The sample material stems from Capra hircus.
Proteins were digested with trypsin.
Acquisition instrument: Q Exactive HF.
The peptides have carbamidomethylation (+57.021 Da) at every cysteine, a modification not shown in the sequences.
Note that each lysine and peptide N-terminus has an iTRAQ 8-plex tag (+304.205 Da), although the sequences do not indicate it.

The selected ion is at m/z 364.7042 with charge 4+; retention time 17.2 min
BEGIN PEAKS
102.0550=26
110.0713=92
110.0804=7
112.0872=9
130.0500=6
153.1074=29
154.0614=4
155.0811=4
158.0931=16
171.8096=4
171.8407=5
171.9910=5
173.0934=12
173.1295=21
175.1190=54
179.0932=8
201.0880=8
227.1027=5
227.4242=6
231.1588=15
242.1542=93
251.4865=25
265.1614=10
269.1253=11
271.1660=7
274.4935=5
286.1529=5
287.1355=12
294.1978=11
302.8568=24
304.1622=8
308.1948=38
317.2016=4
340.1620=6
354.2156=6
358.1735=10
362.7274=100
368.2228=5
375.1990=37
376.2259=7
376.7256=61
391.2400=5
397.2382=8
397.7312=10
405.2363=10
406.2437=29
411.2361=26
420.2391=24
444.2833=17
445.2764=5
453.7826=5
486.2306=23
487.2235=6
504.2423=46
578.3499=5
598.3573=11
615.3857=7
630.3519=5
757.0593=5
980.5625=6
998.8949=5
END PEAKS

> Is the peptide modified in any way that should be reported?
Modifications to report: none.

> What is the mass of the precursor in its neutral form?
That works out to 1454.788 Da: (m/z − 1.00728) × 4.

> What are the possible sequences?
RPGHSLEAER
Confidence in the match: 0.99

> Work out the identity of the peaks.
y1 (175.1190) | y2 (304.1622) | y3 (375.1990) | y4 (504.2423) | b1 2+ (231.1588) | b3 (615.3857) | b3 2+ (308.1948) | b4 2+ (376.7256) | b4 3+ (251.4865) | b5 2+ (420.2391) | y1-NH3 (158.0931) | y2-H2O (286.1529) | y2-NH3 (287.1355) | y3-NH3 (358.1735) | y4-H2O (486.2306) | y4-NH3 (487.2235) | b3-NH3 (598.3573) | b5-H2O 2+ (411.2361) | internal PG (155.0811) | internal EA-CO (173.0934) | internal EA (201.0880) | immonium E (102.0550) | immonium H (110.0713) | immonium R-NH3 (112.0872)